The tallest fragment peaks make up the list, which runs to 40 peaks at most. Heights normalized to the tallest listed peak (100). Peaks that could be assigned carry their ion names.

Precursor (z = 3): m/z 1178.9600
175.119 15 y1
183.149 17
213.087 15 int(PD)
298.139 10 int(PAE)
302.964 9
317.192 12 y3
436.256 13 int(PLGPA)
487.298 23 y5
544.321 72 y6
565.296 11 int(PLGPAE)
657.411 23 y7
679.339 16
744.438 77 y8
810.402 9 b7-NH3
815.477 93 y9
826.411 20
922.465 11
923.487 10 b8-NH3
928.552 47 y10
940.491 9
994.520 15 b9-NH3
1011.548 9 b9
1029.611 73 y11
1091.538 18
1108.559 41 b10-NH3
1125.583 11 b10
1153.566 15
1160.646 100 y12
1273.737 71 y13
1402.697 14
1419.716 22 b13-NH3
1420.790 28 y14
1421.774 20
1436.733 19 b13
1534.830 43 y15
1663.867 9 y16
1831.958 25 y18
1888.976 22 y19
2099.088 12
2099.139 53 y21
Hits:
1. QKIEEAQLANPDVPLGPAENFLMTLASIGGLAAR (0.99)
Modifications: none
Calculated mass: 3533.8552 Da
Bond coverage: 19 of 33
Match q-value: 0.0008
Measured neutral mass: 3533.858 Da

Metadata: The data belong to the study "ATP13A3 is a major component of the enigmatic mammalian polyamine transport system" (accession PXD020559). Taxon: Cricetulus griseus. Recorded for this sample: strain: CHO cells; material: cells; extract: membrane fraction. Proteins were subjected to digestion with trypsin. The instrument used was Q Exactive HF. Multiply charged fragments may be listed at their singly charged m/z, since the data were charge-deconvoluted.